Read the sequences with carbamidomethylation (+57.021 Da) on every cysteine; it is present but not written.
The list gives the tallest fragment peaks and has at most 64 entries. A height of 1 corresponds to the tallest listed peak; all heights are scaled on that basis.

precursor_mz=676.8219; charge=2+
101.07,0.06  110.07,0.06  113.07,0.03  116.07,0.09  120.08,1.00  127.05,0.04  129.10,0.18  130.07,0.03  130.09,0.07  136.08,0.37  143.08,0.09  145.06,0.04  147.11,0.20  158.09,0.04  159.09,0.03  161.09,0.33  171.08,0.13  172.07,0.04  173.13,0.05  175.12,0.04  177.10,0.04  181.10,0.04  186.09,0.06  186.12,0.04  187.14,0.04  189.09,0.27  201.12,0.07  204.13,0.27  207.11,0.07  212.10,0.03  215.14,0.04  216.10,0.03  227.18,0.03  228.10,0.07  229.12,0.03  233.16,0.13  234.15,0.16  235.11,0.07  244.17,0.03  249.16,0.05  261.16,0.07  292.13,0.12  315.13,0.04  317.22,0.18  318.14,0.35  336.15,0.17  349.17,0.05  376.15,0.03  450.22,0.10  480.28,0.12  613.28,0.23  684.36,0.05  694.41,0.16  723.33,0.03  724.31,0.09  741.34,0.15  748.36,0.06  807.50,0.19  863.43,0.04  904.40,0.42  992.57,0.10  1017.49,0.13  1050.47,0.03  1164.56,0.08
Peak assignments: y(1) 147.11, y(2) 234.15, y(3) 349.17, y(4) 450.22, y(5) 613.28, y(6) 741.34, y(7) 904.40, y(8) 1017.49, y(9) 1164.56, b(2) 189.09, b(3) 336.15, y(1)-H2O 129.10, y(1)-NH3 130.09, y(6)-NH3 724.31, b(2)-H2O 171.08, b(3)-H2O 318.14, b(6)-NH3 723.33, a(2) 161.09, int(SF-CO) 207.11, int(FL-CO) 233.16, int(SF) 235.11, int(FL) 261.16, int(YQ) 292.13, imm(Q) 101.07, imm(F) 120.08, imm(Y) 136.08
Proposed sequence: TSFLYQYTDSK [near certain, 99%]
Calculated monoisotopic mass: 1351.6296 Da; Intensity explained: 67%; Cleavages seen: 9 of 10; Species: Danio rerio; Observed mass: 1351.629 Da; Order not shown by the fragments: T1-S2

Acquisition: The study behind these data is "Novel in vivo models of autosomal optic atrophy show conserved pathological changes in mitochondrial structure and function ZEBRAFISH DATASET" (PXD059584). The specimen is from Danio rerio. Sample conditions: material: larval heads. Proteins were subjected to digestion with trypsin. Run on Q Exactive. The software merged each recognised isotope cluster into one peak at charge 1.